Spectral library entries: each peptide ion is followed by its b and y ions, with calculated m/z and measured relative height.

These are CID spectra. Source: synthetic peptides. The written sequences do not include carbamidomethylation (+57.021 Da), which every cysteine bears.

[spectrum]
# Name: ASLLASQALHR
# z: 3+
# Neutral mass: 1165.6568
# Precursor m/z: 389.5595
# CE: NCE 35
| mass | intensity (%) | Annotation |
| ---: | ---: | ---: |
| 156.593 | 1 | y(2)++ |
| 159.076 | 17 | b(2) |
| 175.119 | 7 | y(1) |
| 213.135 | 1 | y(3)++ |
| 248.653 | 1 | y(4)++ |
| 272.160 | 6 | b(3) |
| 312.178 | 5 | y(2) |
| 356.198 | 15 | y(6)++ |
| 391.717 | 2 | y(7)++ |
| 425.262 | 4 | y(3) |
| 448.259 | 91 | y(8)++ |
| 456.282 | 3 | b(5) |
| 496.299 | 7 | y(4) |
| 496.780 | 7 | b(10)++ |
| 504.801 | 100 | y(9)++ |
| 543.314 | 1 | b(6) |
| 548.317 | 20 | y(10)++ |
| 624.358 | 2 | y(5) |
| 671.372 | 1 | b(7) |
| 711.390 | 1 | y(6) |
| 742.409 | 1 | b(8) |
| 782.427 | 1 | y(7) |
| 895.511 | 1 | y(8) |

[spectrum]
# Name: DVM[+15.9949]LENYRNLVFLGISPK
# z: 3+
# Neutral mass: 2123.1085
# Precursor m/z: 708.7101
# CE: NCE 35
| mass | intensity (%) | Annotation |
| ---: | ---: | ---: |
| 215.103 | 1 | b(2) |
| 244.166 | 7 | y(2) |
| 331.198 | 20 | y(3) |
| 362.138 | 7 | b(3) |
| 381.231 | 2 | y(7)++ |
| 430.766 | 2 | y(8)++ |
| 444.282 | 6 | y(4) |
| 475.222 | 3 | b(4) |
| 487.308 | 1 | y(9)++ |
| 501.303 | 52 | y(5) |
| 519.240 | 5 | b(8)++ |
| 544.329 | 1 | y(10)++ |
| 576.261 | 12 | b(9)++ |
| 604.265 | 4 | b(5) |
| 614.387 | 18 | y(6) |
| 622.380 | 7 | y(11)++ |
| 632.803 | 93 | b(10)++ |
| 682.337 | 74 | b(11)++ |
| 703.911 | 1 | y(12)++ |
| 718.308 | 1 | b(6) |
| 755.872 | 40 | b(12)++ |
| 760.933 | 8 | y(13)++ |
| 761.456 | 100 | y(7) |
| 812.414 | 54 | b(13)++ |
| 825.454 | 19 | y(14)++ |
| 840.924 | 38 | b(14)++ |
| 860.524 | 38 | y(8) |
| 881.371 | 2 | b(7) |
| 897.466 | 43 | b(15)++ |
| 940.982 | 16 | b(16)++ |
| 955.514 | 44 | y(16)++ |
| 973.608 | 2 | y(9) |
| 989.509 | 1 | b(17)++ |
| 1005.048 | 1 | y(17)++ |
| 1037.472 | 1 | b(8) |
| 1087.651 | 3 | y(10) |
| 1151.515 | 4 | b(9) |
| 1243.752 | 1 | y(11) |
| 1264.599 | 5 | b(10) |
| 1363.667 | 3 | b(11) |
| 1406.815 | 1 | y(12) |
| 1510.736 | 1 | b(12) |
| 1680.841 | 1 | b(14) |

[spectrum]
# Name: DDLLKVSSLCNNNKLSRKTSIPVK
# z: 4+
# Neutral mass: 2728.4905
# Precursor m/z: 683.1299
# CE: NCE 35
| mass | intensity (%) | Annotation |
| ---: | ---: | ---: |
| 231.061 | 2 | b(2) |
| 246.181 | 1 | y(2) |
| 258.169 | 1 | y(7)+++ |
| 272.179 | 1 | y(5)++ |
| 293.166 | 1 | b(5)++ |
| 310.203 | 1 | y(8)+++ |
| 339.213 | 1 | y(9)+++ |
| 343.234 | 12 | y(3) |
| 344.145 | 26 | b(3) |
| 376.908 | 1 | y(10)+++ |
| 386.216 | 1 | b(7)++ |
| 419.606 | 1 | y(11)+++ |
| 456.318 | 2 | y(4) |
| 457.229 | 9 | b(4) |
| 457.621 | 9 | y(12)+++ |
| 464.801 | 1 | y(8)++ |
| 486.274 | 2 | b(9)++ |
| 495.635 | 1 | y(13)+++ |
| 508.317 | 2 | y(9)++ |
| 533.649 | 6 | y(14)+++ |
| 534.603 | 1 | b(14)+++ |
| 543.350 | 2 | y(5) |
| 564.859 | 10 | y(10)++ |
| 572.298 | 2 | b(15)+++ |
| 585.324 | 4 | b(5) |
| 586.993 | 11 | y(15)+++ |
| 601.309 | 3 | b(16)+++ |
| 623.311 | 2 | b(11)++ |
| 624.688 | 9 | y(16)+++ |
| 628.906 | 7 | y(11)++ |
| 644.398 | 8 | y(6) |
| 653.342 | 4 | b(17)+++ |
| 653.698 | 12 | y(17)+++ |
| 684.393 | 1 | b(6) |
| 696.041 | 2 | b(18)+++ |
| 715.732 | 55 | y(19)+++ |
| 729.723 | 2 | b(19)+++ |
| 737.354 | 2 | b(13)++ |
| 742.949 | 13 | y(13)++ |
| 758.430 | 100 | y(20)+++ |
| 758.734 | 100 | b(20)+++ |
| 771.425 | 5 | b(7) |
| 772.493 | 5 | y(7) |
| 796.429 | 69 | b(21)+++ |
| 799.970 | 33 | y(14)++ |
| 801.401 | 9 | b(14)++ |
| 828.779 | 6 | b(22)+++ |
| 833.820 | 11 | y(22)+++ |
| 857.943 | 3 | b(15)++ |
| 858.457 | 8 | b(8) |
| 861.802 | 61 | b(23)+++ |
| 872.162 | 7 | y(23)+++ |
| 879.986 | 31 | y(15)++ |
| 936.528 | 9 | y(16)++ |
| 971.541 | 6 | b(9) |
| 980.044 | 6 | y(17)++ |
| 1015.626 | 7 | y(9) |
| 1023.560 | 13 | y(18)++ |
| 1043.557 | 1 | b(18)++ |
| 1073.094 | 9 | y(19)++ |
| 1128.710 | 1 | y(10) |
| 1131.571 | 1 | b(10) |
| 1137.142 | 1 | y(20)++ |
| 1137.597 | 1 | b(20)++ |
| 1194.139 | 1 | b(21)++ |
| 1242.666 | 1 | b(22)++ |
| 1245.614 | 1 | b(11) |
| 1256.805 | 1 | y(11) |
| 1359.657 | 1 | b(12) |
| 1473.700 | 1 | b(13) |

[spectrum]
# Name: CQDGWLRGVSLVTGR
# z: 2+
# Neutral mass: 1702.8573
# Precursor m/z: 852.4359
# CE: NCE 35
| mass | intensity (%) | Annotation |
| ---: | ---: | ---: |
| 289.096 | 1 | b(2) |
| 333.188 | 1 | y(3) |
| 404.123 | 1 | b(3) |
| 432.257 | 1 | y(4) |
| 461.145 | 1 | b(4) |
| 472.785 | 1 | y(9)++ |
| 487.219 | 1 | b(8)++ |
| 529.327 | 1 | y(10)++ |
| 536.753 | 1 | b(9)++ |
| 545.341 | 1 | y(5) |
| 622.367 | 1 | y(11)++ |
| 632.373 | 3 | y(6) |
| 636.811 | 1 | b(11)++ |
| 647.224 | 1 | b(5) |
| 650.878 | 100 | y(12)++ |
| 686.346 | 1 | b(12)++ |
| 708.391 | 3 | y(13)++ |
| 731.441 | 1 | y(7) |
| 760.308 | 1 | b(6) |
| 765.380 | 1 | b(14)++ |
| 772.421 | 1 | y(14)++ |
| 788.462 | 8 | y(8) |
| 916.409 | 2 | b(7) |
| 944.564 | 1 | y(9) |
| 973.431 | 1 | b(8) |
| 1057.648 | 1 | y(10) |
| 1072.499 | 1 | b(9) |
| 1159.531 | 1 | b(10) |
| 1243.727 | 1 | y(11) |
| 1272.615 | 1 | b(11) |
| 1300.748 | 1 | y(12) |
| 1371.684 | 3 | b(12) |
| 1415.775 | 1 | y(13) |
| 1472.731 | 1 | b(13) |
| 1529.753 | 1 | b(14) |

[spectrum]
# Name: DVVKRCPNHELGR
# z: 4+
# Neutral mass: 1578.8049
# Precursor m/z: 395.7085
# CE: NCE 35
| mass | intensity (%) | Annotation |
| ---: | ---: | ---: |
| 173.116 | 2 | y(3)++ |
| 175.119 | 8 | y(1) |
| 200.127 | 1 | b(5)+++ |
| 215.103 | 11 | b(2) |
| 221.637 | 1 | b(4)++ |
| 232.140 | 21 | y(2) |
| 237.637 | 2 | y(4)++ |
| 242.461 | 1 | y(6)+++ |
| 253.471 | 1 | b(6)+++ |
| 299.687 | 2 | b(5)++ |
| 306.167 | 6 | y(5)++ |
| 314.171 | 2 | b(3) |
| 328.156 | 2 | y(8)+++ |
| 345.224 | 34 | y(3) |
| 369.522 | 26 | b(9)+++ |
| 380.189 | 64 | y(9)+++ |
| 411.714 | 3 | y(7)++ |
| 450.231 | 100 | b(11)+++ |
| 469.238 | 5 | b(12)+++ |
| 474.267 | 27 | y(4) |
| 485.250 | 7 | b(8)++ |
| 491.730 | 5 | y(8)++ |
| 553.780 | 32 | b(9)++ |
| 569.780 | 3 | y(9)++ |
| 598.367 | 1 | b(5) |
| 611.326 | 2 | y(5) |
| 618.301 | 5 | b(10)++ |
| 633.828 | 1 | y(10)++ |
| 674.843 | 1 | b(11)++ |
| 683.362 | 1 | y(11)++ |
| 703.354 | 1 | b(12)++ |
| 725.369 | 1 | y(6) |
| 758.398 | 1 | b(6) |
| 822.422 | 1 | y(7) |
| 855.451 | 1 | b(7) |
| 969.493 | 1 | b(8) |
| 982.452 | 1 | y(8) |

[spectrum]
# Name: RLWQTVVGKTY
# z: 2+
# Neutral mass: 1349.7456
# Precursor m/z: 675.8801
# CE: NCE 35
| mass | intensity (%) | Annotation |
| ---: | ---: | ---: |
| 270.192 | 3 | b(2) |
| 283.129 | 12 | y(2) |
| 284.160 | 2 | y(5)++ |
| 343.193 | 2 | b(5)++ |
| 384.219 | 3 | y(7)++ |
| 392.727 | 4 | b(6)++ |
| 411.224 | 6 | y(3) |
| 442.261 | 2 | b(7)++ |
| 448.248 | 11 | y(8)++ |
| 456.272 | 2 | b(3) |
| 468.245 | 12 | y(4) |
| 470.772 | 2 | b(8)++ |
| 534.819 | 6 | b(9)++ |
| 541.287 | 2 | y(9)++ |
| 567.314 | 21 | y(5) |
| 584.330 | 15 | b(4) |
| 585.343 | 100 | b(10)++ |
| 597.830 | 1 | y(10)++ |
| 685.378 | 3 | b(5) |
| 767.430 | 6 | y(7) |
| 784.446 | 38 | b(6) |
| 883.515 | 78 | b(7) |
| 895.488 | 1 | y(8) |
| 940.536 | 36 | b(8) |
| 1068.631 | 40 | b(9) |
| 1081.568 | 1 | y(9) |
| 1169.679 | 2 | b(10) |
| 1194.652 | 1 | y(10) |

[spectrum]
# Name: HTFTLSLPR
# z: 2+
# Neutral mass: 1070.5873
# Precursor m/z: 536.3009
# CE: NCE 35
| mass | intensity (%) | Annotation |
| ---: | ---: | ---: |
| 175.119 | 1 | y(1) |
| 239.114 | 36 | b(2) |
| 244.119 | 1 | b(4)++ |
| 272.172 | 5 | y(2) |
| 344.177 | 1 | b(6)++ |
| 385.256 | 4 | y(3) |
| 386.182 | 4 | b(3) |
| 417.248 | 1 | y(7)++ |
| 449.245 | 1 | b(8)++ |
| 467.771 | 1 | y(8)++ |
| 472.288 | 12 | y(4) |
| 487.230 | 2 | b(4) |
| 585.372 | 9 | y(5) |
| 600.314 | 4 | b(5) |
| 686.420 | 21 | y(6) |
| 687.346 | 9 | b(6) |
| 800.430 | 3 | b(7) |
| 833.488 | 100 | y(7) |
| 897.483 | 1 | b(8) |
| 934.536 | 38 | y(8) |

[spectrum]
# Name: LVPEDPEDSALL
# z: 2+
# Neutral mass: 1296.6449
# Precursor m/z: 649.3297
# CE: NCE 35
| mass | intensity (%) | Annotation |
| ---: | ---: | ---: |
| 213.160 | 8 | b(2) |
| 245.186 | 24 | y(2) |
| 310.213 | 1 | b(3) |
| 316.223 | 3 | y(3) |
| 403.255 | 9 | y(4) |
| 439.255 | 13 | b(4) |
| 518.282 | 39 | y(5) |
| 554.282 | 20 | b(5) |
| 651.335 | 1 | b(6) |
| 744.377 | 35 | y(7) |
| 780.377 | 6 | b(7) |
| 859.404 | 15 | y(8) |
| 895.404 | 7 | b(8) |
| 982.436 | 6 | b(9) |
| 988.447 | 1 | y(9) |
| 1053.474 | 100 | b(10) |
| 1085.500 | 11 | y(10) |
| 1166.558 | 44 | b(11) |
| 1184.568 | 1 | y(11) |

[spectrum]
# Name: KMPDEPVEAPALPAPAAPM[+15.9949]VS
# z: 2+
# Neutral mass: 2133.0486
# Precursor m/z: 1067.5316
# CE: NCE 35
| mass | intensity (%) | Annotation |
| ---: | ---: | ---: |
| 352.154 | 1 | y(3) |
| 357.195 | 1 | b(3) |
| 449.206 | 26 | y(4) |
| 472.222 | 4 | b(4) |
| 520.244 | 4 | y(5) |
| 547.763 | 1 | b(10)++ |
| 583.282 | 5 | b(11)++ |
| 591.281 | 1 | y(6) |
| 601.265 | 5 | b(5) |
| 688.333 | 36 | y(7) |
| 688.350 | 36 | b(13)++ |
| 698.318 | 1 | b(6) |
| 759.371 | 2 | y(8) |
| 772.395 | 3 | b(15)++ |
| 797.386 | 5 | b(7) |
| 843.432 | 9 | b(17)++ |
| 856.423 | 83 | y(9) |
| 926.429 | 14 | b(8) |
| 965.476 | 23 | b(19)++ |
| 969.507 | 9 | y(10) |
| 997.466 | 54 | b(9) |
| 1015.010 | 53 | b(20)++ |
| 1094.519 | 2 | b(10) |
| 1137.597 | 43 | y(12) |
| 1165.556 | 13 | b(11) |
| 1208.634 | 11 | y(13) |
| 1278.640 | 100 | b(12) |
| 1337.677 | 3 | y(14) |
| 1375.693 | 4 | b(13) |
| 1436.745 | 1 | y(15) |
| 1446.730 | 43 | b(14) |
| 1533.798 | 7 | y(16) |
| 1543.782 | 1 | b(15) |
| 1614.820 | 7 | b(16) |
| 1662.841 | 1 | y(17) |
| 1685.857 | 47 | b(17) |
| 1777.868 | 1 | y(18) |
| 1874.920 | 2 | y(19) |
| 1929.945 | 1 | b(19) |